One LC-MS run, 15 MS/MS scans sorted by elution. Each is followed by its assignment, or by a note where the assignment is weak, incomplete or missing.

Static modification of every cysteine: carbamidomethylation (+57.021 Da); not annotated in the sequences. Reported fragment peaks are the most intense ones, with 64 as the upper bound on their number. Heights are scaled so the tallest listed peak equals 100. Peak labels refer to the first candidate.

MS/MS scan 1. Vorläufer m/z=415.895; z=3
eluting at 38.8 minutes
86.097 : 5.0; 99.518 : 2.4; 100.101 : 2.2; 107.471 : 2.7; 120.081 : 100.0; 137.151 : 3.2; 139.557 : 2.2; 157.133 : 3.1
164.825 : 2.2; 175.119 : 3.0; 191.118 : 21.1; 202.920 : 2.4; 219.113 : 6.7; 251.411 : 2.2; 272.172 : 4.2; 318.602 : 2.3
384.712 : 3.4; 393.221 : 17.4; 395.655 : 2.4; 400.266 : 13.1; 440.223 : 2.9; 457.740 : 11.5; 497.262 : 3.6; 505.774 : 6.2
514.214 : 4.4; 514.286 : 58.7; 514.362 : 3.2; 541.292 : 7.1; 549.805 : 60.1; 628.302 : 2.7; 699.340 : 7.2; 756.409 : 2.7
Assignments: 175.119 [y1 +R] | 272.172 [y2 +P] | 400.266 [y3 +K] | 393.221 [y6(2+) +NRD] | 457.740 [y7(2+) +E] | 514.286 [y8(2+) +L] | 549.805 [y9(2+) +A] | 219.113 [b2 +FA] | 384.712 [y6-NH3(2+)] | 505.774 [y8-NH3(2+)] | 541.292 [y9-NH3(2+)] | 191.118 [a2] | 86.097 [L/I immonium] | 120.081 [F immonium]
Matches:
* FALENRDKPR (confident)
Mods: none; Molecular formula: C54H88N18O16; Order not shown by the fragments: N5-D7

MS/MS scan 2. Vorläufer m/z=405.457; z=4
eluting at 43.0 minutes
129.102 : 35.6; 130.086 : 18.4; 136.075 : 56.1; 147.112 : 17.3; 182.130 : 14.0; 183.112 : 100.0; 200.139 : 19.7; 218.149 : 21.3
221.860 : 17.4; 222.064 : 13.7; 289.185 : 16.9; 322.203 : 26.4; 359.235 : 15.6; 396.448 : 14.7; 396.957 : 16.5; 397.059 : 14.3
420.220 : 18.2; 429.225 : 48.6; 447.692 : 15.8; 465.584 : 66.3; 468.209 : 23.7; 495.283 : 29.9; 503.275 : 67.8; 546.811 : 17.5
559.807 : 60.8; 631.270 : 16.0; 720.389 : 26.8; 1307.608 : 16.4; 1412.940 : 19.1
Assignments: 147.112 [y1 +K] | 218.149 [y2 +A] | 289.185 [y3 +A] | 720.389 [y7] | 429.225 [y8(2+) +H] | 129.102 [y1-H2O] | 130.086 [y1-NH3] | 420.220 [y8-H2O(2+)] | 468.209 [b4-H2O] | 631.270 [b5-H2O] | 200.139 [a2] | 136.075 [Y immonium]
Matches:
* QVEEYLHSKDTAAK (fairly confident)
Mods: none; Molecular formula: C70H111N19O25; Order not shown by the fragments: Q1-L6, S8-T11

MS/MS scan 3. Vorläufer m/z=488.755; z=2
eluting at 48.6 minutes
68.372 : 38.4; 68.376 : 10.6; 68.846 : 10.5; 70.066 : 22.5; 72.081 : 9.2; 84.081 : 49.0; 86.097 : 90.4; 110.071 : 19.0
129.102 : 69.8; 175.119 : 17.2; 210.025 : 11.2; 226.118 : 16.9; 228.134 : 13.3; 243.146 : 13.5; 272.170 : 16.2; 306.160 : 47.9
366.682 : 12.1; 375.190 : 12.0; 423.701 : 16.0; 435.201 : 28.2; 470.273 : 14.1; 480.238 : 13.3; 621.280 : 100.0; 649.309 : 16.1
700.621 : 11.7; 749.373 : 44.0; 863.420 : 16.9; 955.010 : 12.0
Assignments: 175.119 [y1 +R] | 306.160 [y2 +M] | 435.201 [y3 +E] | 621.280 [y4 +W] | 749.373 [y5 +K] | 375.190 [y5(2+)] | 863.420 [y6 +N] | 228.134 [b2 +LN] | 366.682 [y5-NH3(2+)] | 423.701 [y6-NH3(2+)] | 480.238 [prec-NH3(2+)] | 243.146 [int(NK)] | 84.081 [K-NH3 immonium] | 86.097 [L/I immonium]
Matches:
* LNKWEMR (confident)
Mods: none; Molecular formula: C43H69N13O11S; Order not shown by the fragments: none

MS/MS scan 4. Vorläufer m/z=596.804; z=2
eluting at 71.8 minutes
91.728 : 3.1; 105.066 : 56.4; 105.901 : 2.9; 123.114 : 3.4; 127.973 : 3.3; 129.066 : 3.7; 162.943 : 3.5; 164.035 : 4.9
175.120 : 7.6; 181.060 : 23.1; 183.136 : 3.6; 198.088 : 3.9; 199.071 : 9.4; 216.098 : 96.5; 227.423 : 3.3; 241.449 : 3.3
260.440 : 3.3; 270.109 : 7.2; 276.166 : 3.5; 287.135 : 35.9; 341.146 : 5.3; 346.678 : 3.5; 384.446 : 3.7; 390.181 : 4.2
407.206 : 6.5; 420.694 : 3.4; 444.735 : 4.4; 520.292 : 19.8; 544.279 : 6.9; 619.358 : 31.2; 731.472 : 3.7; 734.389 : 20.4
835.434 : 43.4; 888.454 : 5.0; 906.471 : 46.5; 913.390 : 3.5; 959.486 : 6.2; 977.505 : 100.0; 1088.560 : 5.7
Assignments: 175.120 [y1 +R] | 276.166 [y2 +T] | 407.206 [y3 +M] | 520.292 [y4 +L] | 619.358 [y5 +V] | 734.389 [y6 +D] | 835.434 [y7 +T] | 906.471 [y8 +A] | 977.505 [y9 +A] | 216.098 [b2 +SQ] | 287.135 [b3 +A] | 390.181 [y3-NH3] | 888.454 [y8-H2O] | 444.735 [y8-H2O(2+)] | 959.486 [y9-H2O] | 544.279 [y10-H2O(2+)] | 198.088 [b2-H2O] | 199.071 [b2-NH3] | 270.109 [b3-NH3] | 341.146 [b4-NH3]
Matches:
* SQAATDVLMTR (confident)
Mods: none; Molecular formula: C48H85N15O18S; Order not shown by the fragments: S1-Q2

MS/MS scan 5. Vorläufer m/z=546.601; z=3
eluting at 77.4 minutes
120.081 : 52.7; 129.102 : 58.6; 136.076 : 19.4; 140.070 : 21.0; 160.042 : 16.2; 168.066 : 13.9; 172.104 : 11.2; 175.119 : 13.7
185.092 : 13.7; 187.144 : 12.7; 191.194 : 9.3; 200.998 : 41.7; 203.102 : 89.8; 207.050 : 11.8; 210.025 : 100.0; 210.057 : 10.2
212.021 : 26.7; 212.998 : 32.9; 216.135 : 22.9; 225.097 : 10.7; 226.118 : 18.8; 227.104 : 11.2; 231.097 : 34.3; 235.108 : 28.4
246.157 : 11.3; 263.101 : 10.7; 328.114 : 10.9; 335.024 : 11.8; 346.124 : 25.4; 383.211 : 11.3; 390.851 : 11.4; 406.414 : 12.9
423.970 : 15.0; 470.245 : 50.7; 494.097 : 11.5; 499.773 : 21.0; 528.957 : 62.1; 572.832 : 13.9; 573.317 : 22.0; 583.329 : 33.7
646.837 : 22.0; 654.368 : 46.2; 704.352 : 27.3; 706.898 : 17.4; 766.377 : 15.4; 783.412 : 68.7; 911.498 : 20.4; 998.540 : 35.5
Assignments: 175.119 [y1 +R] | 246.157 [y2 +A] | 383.211 [y3 +H] | 470.245 [y4 +S] | 583.329 [y5 +I] | 654.368 [y6 +A] | 783.412 [y7 +E] | 911.498 [y8 +K] | 998.540 [y9 +S] | 499.773 [y9(2+)] | 573.317 [y10(2+) +F] | 646.837 [y11(2+) +F] | 704.352 [y12(2+) +D] | 231.097 [b2 +TE] | 346.124 [b3 +D] | 766.377 [y7-NH3] | 328.114 [b3-H2O] | 203.102 [a2] | 216.135 [int(SK)] | 225.097 [int(SH)] | 235.108 [int(FS)] | 263.101 [int(DF)] | 120.081 [F immonium]
Matches:
* TEDFFSKEAISHAR (confident)
Mods: none; Molecular formula: C72H108N20O24; Taxon: Trypanosoma cruzi; Order not shown by the fragments: T1-E2

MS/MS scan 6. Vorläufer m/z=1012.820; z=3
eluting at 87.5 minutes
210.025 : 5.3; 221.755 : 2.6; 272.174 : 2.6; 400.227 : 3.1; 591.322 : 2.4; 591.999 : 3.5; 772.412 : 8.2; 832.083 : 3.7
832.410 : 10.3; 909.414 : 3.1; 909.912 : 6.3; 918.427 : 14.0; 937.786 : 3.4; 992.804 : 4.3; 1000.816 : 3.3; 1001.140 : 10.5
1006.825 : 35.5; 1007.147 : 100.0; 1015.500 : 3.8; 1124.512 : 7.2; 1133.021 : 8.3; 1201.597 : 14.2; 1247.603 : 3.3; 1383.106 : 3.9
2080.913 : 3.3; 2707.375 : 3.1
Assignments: 272.174 [y2 +PR] | 400.227 [y3 +Q] | 772.412 [y6 +VLC] | 1015.500 [y8 +QD] | 1201.597 [y10 +SV] | 1247.603 [y22(2+)] | 937.786 [y25(3+) +TTD] | 918.427 [b17(2+)] | 1133.021 [b21(2+)] | 909.414 [b17-H2O(2+)] | 909.912 [b17-NH3(2+)] | 1124.512 [b21-NH3(2+)] | 1006.825 [prec-H2O(3+)] | 1007.147 [prec-NH3(3+)]
Matches:
* QPTTDTRRPGVYSSSSDSVQDVLCQPR (tentative)

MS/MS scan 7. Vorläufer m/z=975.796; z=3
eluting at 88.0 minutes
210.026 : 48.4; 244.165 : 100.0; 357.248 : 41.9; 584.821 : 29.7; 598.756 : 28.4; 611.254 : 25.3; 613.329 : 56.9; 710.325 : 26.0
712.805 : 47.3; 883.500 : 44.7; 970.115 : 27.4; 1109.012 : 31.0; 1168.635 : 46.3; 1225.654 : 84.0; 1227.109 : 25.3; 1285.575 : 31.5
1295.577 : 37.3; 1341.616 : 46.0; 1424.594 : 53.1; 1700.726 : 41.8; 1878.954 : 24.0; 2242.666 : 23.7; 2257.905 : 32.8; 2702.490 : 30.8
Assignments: 244.165 [y2 +PK] | 357.248 [y3 +L] | 883.500 [y8] | 1168.635 [y11 +PST] | 584.821 [y11(2+)] | 1225.654 [y12 +G] | 613.329 [y12(2+)] | 611.254 [b6] | 710.325 [b7 +V] | 598.756 [b11(2+)] | 1295.577 [b12 +V] | 1424.594 [b13 +E] | 712.805 [b13(2+)] | 1700.726 [b15 +FE] | 1341.616 [b25(2+)] | 970.115 [prec-NH3(3+)]
Matches:
* MGPTSHVNEENVEFEGPSTPTRGDLPK (fairly confident)
Mods: none; Molecular formula: C124H193N35O45S; Taxon: Trypanosoma cruzi; Order not shown by the fragments: M1-H6, N8-N11, F14-E15, P17-T19, P20-D24, P26-K27

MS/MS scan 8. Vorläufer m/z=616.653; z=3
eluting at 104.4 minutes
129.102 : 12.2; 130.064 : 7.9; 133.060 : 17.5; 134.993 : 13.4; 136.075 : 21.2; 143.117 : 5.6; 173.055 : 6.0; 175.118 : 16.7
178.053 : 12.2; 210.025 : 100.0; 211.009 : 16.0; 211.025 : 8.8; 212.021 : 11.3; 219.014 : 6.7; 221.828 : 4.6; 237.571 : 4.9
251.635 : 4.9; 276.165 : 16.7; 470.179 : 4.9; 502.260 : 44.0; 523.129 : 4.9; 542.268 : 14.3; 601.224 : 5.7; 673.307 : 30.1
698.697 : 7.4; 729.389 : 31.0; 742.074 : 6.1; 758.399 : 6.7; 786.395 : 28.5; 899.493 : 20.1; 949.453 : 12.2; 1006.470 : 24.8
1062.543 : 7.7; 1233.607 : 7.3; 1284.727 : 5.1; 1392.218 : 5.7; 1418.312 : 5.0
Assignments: 175.118 [y1 +R] | 276.165 [y2 +T] | 502.260 [y4 +PE] | 251.635 [y4(2+)] | 729.389 [y6 +NI] | 899.493 [y8 +GI] | 1062.543 [y9 +Y] | 542.268 [b4] | 673.307 [b5 +M] | 786.395 [b6 +L] | 949.453 [b7 +Y] | 1006.470 [b8 +G] | 1233.607 [b10 +IN] | 758.399 [a6] | 136.075 [Y immonium]
Matches:
* RQEQMLYGINIPETR (confident)
Mods: none; Molecular formula: C79H130N24O25S; Order not shown by the fragments: R1-Q4, P12-E13

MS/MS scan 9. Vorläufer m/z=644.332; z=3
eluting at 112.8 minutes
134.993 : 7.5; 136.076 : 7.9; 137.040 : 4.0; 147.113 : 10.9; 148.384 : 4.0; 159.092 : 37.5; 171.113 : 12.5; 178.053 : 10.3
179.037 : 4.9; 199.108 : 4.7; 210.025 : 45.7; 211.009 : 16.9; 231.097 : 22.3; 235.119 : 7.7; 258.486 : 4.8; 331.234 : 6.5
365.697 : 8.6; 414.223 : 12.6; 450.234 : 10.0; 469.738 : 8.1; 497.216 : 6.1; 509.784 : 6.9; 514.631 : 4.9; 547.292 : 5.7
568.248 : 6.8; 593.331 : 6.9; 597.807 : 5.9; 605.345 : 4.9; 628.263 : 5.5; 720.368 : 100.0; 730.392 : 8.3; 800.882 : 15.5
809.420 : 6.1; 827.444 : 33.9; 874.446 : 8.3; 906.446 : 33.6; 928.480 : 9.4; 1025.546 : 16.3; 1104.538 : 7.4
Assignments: 147.113 [y1 +K] | 331.234 [y3 +AL] | 593.331 [y5 +FD] | 730.392 [y6 +H] | 365.697 [y6(2+)] | 827.444 [y7 +P] | 414.223 [y7(2+)] | 928.480 [y8 +T] | 1025.546 [y9 +P] | 605.345 [b5] | 720.368 [b6 +D] | 906.446 [b7 +W] | 1104.538 [b9 +PT] | 800.882 [b13(2+)] | 809.420 [y7-H2O] | 597.807 [y10-NH3(2+)] | 171.113 [int(PT-CO)] | 199.108 [int(PT)] | 235.119 [int(PH)] | 497.216 [int(PHFD)] | 568.248 [int(PHFDA)] | 136.076 [Y immonium] | 159.092 [W immonium]
Matches:
* RVVSYDWPTPHFDALK (confident)
Mods: none; Molecular formula: C91H131N23O24; Order not shown by the fragments: R1-Y5, F12-D13, A14-L15

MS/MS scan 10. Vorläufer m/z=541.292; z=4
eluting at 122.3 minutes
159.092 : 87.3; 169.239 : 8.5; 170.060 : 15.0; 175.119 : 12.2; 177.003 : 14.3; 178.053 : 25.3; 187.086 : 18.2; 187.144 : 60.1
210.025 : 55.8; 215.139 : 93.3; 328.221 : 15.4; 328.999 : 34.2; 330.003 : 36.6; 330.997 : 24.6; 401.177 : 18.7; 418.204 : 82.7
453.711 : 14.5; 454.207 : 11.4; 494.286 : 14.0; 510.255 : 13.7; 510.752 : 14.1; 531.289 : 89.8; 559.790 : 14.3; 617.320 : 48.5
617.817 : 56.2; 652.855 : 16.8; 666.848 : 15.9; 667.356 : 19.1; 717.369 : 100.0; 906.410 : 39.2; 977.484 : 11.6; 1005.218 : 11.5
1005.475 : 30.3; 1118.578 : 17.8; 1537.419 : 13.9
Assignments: 175.119 [y1 +R] | 418.204 [y3 +NE] | 531.289 [y4 +L] | 717.369 [y5 +W] | 215.139 [b2 +TL] | 328.221 [b3 +L] | 494.286 [b9(2+)] | 617.320 [b11(2+) +MD] | 666.848 [b12(2+) +V] | 401.177 [y3-NH3] | 187.144 [a2] | 159.092 [W immonium] | 617.817 [b11(2+) M+1] | 667.356 [b12(2+) M+1]
Matches:
* TLLPKAPHEMDVIWLNER (confident)
Mods: none; Molecular formula: C98H156N26O27S; Order not shown by the fragments: T1-L2, P4-E9, M10-D11, N16-E17

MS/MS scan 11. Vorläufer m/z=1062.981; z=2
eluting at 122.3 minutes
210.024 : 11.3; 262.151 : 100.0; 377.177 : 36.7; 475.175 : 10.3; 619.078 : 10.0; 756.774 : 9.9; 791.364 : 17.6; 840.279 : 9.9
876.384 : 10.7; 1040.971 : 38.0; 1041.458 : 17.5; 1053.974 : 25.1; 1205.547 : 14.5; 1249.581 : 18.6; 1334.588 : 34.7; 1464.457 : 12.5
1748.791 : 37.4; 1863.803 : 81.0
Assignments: 262.151 [y2 +SR] | 377.177 [y3 +D] | 791.364 [y6 +WID] | 876.384 [b8] | 1205.547 [b11 +SLE] | 1334.588 [b12 +E] | 1748.791 [b15 +WID] | 1863.803 [b16 +D] | 475.175 [y4-NH3] | 1053.974 [prec-H2O(2+)]
Matches:
* TMASAREESLEEWIDDSR (fairly confident)
Mods: none; Molecular formula: C87H137N25O35S; Order not shown by the fragments: T1-E8, S9-E11, W13-D15, S17-R18

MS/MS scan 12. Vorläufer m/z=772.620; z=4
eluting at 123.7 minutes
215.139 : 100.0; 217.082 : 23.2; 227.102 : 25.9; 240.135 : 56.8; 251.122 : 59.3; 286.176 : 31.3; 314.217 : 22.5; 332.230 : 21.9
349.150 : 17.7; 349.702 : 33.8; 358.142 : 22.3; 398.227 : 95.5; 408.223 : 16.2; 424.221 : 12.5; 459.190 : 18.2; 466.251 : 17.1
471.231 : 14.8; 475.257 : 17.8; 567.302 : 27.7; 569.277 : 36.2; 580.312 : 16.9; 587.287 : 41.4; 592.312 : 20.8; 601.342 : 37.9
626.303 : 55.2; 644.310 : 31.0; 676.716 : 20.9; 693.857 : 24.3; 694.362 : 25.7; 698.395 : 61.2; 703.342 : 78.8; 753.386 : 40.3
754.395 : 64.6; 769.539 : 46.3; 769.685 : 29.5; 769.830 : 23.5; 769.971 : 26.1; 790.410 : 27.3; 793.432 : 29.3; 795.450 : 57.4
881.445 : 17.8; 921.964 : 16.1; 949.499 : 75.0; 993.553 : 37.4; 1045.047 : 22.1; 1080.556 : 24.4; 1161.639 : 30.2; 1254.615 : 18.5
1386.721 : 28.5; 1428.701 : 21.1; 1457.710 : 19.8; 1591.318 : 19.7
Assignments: 466.251 [y4] | 567.302 [y5 +T] | 753.386 [y6 +W] | 949.499 [y8 +PV] | 475.257 [y8(2+)] | 1080.556 [y9 +M] | 1428.701 [y12 +YGQ] | 251.122 [a2]
Matches:
* MFPEMIGKSGEPVQQYGQMPVWTGPHR (tentative)

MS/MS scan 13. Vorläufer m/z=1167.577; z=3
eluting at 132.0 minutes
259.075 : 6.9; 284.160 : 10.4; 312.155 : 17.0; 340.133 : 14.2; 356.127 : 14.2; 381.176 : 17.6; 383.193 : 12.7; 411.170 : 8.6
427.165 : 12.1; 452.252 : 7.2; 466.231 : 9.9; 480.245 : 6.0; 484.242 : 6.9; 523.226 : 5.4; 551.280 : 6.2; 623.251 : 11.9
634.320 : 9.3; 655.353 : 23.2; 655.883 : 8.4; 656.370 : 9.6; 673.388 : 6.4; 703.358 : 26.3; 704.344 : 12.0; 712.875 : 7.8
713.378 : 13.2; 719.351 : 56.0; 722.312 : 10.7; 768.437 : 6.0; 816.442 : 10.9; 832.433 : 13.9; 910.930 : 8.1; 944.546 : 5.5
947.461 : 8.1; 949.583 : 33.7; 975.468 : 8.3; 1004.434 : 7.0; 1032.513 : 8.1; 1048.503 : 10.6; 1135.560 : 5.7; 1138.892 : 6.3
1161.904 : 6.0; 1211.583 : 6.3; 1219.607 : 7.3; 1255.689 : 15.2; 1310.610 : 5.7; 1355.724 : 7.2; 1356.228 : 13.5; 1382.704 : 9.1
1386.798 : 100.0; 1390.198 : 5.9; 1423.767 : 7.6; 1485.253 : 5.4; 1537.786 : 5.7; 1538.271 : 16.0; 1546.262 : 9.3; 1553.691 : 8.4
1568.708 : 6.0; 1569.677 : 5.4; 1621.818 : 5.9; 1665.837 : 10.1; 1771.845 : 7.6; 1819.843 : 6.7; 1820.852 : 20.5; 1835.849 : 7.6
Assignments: 523.226 [y4] | 719.351 [y6 +PV] | 832.433 [y7 +I] | 947.461 [y8 +D] | 1048.503 [y9 +T] | 1211.583 [y10 +Y] | 1568.708 [y13 +NEN] | 1835.849 [y16 +PAV] | 1390.198 [y26(2+)] | 340.133 [b3 +[Gln->pyro-Glu]-QMP] | 411.170 [b4 +A] | 623.251 [b6 +PD] | 722.312 [b7 +V] | 1135.560 [b12] | 1665.837 [b17] | 655.353 [y6-CH4SO] | 768.437 [y7-CH4SO] | 975.468 [b10-H2O] | 1382.704 [b27-H2O(2+)] | 1161.904 [prec-NH3(3+)] | 284.160 [int(PVS)] | 312.155 [int(PDV)] | 381.176 [int(PAPD)] | 383.193 [int(APDV)] | 480.245 [int(PAPDV)] | 484.242 [int(PDVAT)] | 551.280 [int(PAPDVA)]
Matches:
* [Gln->pyro-Glu]-QMPAPDVATVAATSKLTPAVNENYTDIPVSNM[Oxidation]R (fairly confident)
Mods: cyclisation to pyroglutamate on the N-terminus and oxidation on M32; Molecular formula: C150H242N40O52S2; Order not shown by the fragments: Q1-P3, P5-D6, A8-A12, T13-T17, P18-V20, N21-N23, P28-V29, S30-R33

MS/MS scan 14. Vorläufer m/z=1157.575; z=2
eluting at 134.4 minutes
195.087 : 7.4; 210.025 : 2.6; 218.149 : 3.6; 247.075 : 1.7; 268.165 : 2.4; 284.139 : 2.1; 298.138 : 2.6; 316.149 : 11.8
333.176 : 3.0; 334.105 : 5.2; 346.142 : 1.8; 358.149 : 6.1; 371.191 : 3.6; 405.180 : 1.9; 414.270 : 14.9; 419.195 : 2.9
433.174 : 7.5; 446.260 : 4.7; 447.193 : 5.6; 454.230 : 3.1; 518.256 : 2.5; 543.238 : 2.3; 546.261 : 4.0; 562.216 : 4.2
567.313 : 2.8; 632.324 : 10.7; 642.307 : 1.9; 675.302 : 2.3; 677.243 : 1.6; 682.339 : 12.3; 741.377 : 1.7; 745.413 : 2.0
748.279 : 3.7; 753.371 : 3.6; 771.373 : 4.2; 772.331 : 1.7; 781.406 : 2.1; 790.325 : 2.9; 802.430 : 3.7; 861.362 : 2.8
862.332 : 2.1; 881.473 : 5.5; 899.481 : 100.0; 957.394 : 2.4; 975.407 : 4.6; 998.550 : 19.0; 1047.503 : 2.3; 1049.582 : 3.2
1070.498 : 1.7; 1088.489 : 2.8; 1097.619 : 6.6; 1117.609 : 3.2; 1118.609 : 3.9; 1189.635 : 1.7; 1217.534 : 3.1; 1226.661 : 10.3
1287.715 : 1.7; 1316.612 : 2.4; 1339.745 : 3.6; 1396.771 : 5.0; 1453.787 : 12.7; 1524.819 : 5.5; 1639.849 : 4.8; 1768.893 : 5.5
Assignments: 218.149 [y2 +AK] | 333.176 [y3 +D] | 446.260 [y4 +L] | 632.324 [y6 +GE] | 745.413 [y7 +L] | 802.430 [y8 +G] | 899.481 [y9 +P] | 998.550 [y10 +V] | 1097.619 [y11 +V] | 1226.661 [y12 +E] | 1339.745 [y13 +L] | 1396.771 [y14 +G] | 1453.787 [y15 +G] | 1524.819 [y16 +A] | 1639.849 [y17 +D] | 1768.893 [y18 +E] | 316.149 [b3 +ISD] | 447.193 [b4 +M] | 546.261 [b5 +V] | 675.302 [b6 +E] | 790.325 [b7 +D] | 861.362 [b8 +A] | 975.407 [b10 +GG] | 1088.489 [b11 +L] | 1217.534 [b12 +E] | 1316.612 [b13 +V] | 881.473 [y9-H2O] | 298.138 [b3-H2O] | 957.394 [b10-H2O] | 419.195 [a4] | 247.075 [int(DM)] | 268.165 [int(PGL)] | 334.105 [int(SDM)] | 346.142 [int(DMV)] | 433.174 [int(SDMV)] | 454.230 [int(PGLGE)] | 567.313 [int(PGLGEL)]
Matches:
* ISDMVEDAGGLEVVPGLGELDAK (confident)
Mods: none; Molecular formula: C99H164N24O37S; Order not shown by the fragments: I1-D3, G18-E19, A22-K23

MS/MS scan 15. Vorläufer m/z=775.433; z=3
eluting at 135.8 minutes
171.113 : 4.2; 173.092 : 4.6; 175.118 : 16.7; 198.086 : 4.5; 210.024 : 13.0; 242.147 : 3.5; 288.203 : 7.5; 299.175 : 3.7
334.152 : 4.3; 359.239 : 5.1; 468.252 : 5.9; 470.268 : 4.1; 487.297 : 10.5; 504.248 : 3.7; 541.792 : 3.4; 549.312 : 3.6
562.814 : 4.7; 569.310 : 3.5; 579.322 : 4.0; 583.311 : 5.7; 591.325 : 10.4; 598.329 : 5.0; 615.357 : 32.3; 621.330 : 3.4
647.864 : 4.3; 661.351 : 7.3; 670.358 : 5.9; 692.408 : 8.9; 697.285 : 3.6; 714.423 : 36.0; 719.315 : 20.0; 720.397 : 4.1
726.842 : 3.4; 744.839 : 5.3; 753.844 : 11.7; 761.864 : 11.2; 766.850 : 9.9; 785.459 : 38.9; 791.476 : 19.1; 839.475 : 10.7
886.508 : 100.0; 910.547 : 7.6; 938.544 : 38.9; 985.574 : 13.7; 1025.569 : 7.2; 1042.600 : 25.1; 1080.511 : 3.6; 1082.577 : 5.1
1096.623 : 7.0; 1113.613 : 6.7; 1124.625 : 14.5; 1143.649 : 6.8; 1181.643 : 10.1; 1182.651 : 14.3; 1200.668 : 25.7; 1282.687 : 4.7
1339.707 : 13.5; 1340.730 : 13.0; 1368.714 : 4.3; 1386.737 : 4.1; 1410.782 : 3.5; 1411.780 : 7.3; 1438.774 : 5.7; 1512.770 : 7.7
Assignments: 175.118 [y1 +R] | 288.203 [y2 +L] | 359.239 [y3 +A] | 487.297 [y4 +Q] | 615.357 [y5 +Q] | 714.423 [y6 +V] | 785.459 [y7 +A] | 886.508 [y8 +T] | 985.574 [y9 +V] | 1042.600 [y10 +G] | 1143.649 [y11 +T] | 1200.668 [y12 +G] | 1386.737 [y13 +W] | 468.252 [b4] | 791.476 [b7 +PLL] | 938.544 [b8 +F] | 1124.625 [b9 +W] | 562.814 [b9(2+)] | 1181.643 [b10 +G] | 591.325 [b10(2+)] | 1282.687 [b11 +T] | 1339.707 [b12 +G] | 670.358 [b12(2+)] | 1438.774 [b13 +V] | 470.268 [y4-NH3] | 598.329 [y5-NH3] | 1025.569 [y10-NH3] | 1182.651 [y12-H2O] | 661.351 [b12-H2O(2+)] | 910.547 [a8] | 1096.623 [a9] | 1410.782 [a13] | 171.113 [int(AV)] | 173.092 [int(TA)] | 334.152 [int(FW)] | 579.322 [int(PDRPL)] | 692.408 [int(PDRPLL)]
Matches:
* VPDRPLLFWGTGVTAVQQALR (confident)
Mods: none; Molecular formula: C107H170N30O28; Order not shown by the fragments: V1-R4, P5-L7

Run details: The study covers Leishmania tarentolae and Trypanosoma cruzi cruzi. Proteins precipitated in cold ammonium acetate/methanol, digested with trypsin, analysed by nanoLC-MS/MS on a Q Exactive Plus with EASY-nanoLC 1000, label-free. Digestion protease: trypsin.